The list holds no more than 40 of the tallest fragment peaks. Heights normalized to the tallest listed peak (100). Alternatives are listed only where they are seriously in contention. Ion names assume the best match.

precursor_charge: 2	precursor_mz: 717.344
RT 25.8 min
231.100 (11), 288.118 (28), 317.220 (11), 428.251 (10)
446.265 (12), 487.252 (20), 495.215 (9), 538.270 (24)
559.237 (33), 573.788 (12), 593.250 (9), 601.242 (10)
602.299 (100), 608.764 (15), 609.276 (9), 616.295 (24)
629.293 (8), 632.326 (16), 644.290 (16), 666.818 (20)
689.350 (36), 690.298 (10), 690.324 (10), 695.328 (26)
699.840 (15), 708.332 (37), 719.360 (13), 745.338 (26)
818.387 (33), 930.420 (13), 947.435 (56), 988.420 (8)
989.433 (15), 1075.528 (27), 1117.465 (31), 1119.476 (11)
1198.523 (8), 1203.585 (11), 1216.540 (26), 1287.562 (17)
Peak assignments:
y(12)++: 602.299
y(9): 947.435
precursor-H2O++: 708.332
y(7): 689.350
y(8): 818.387
b(11)++: 559.237
b(11): 1117.465
b(3): 288.118
y(10): 1075.528
b(7): 745.338
b(12): 1216.540
b(6): 616.295
y(10)++: 538.270
b(5): 487.252
y(13)++: 666.818
b(13): 1287.562
y(6): 632.326
b(13)++: 644.290
b(12)++: 608.764
y(9)-NH3: 930.420
y(4): 446.265
y(11)++: 573.788
b(2): 231.100
y(12): 1203.585
y(3): 317.220
y(4)-H2O: 428.251
b(10): 988.420
b(12)-H2O: 1198.523
Call: TEGAKEEGGEEVAK
Match probability: 0.99
Formula: C58H96N16O26; Calculated mass: 1432.6682 Da; Share of listed intensity explained: 83%; Cleavages seen: 12 of 13; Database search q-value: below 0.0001; Source protein: Band 4.1-like protein 3 (EPB41L3, Q9Y2J2); Residues: 898-911; Organism: Homo sapiens; Observed mass: 1432.673 Da; Specificity: one end was not made by the enzyme

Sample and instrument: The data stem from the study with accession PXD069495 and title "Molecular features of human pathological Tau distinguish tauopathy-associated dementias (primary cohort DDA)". Taxon: Homo sapiens. Proteins were digested with trypsin. Instrument used: timsTOF Pro.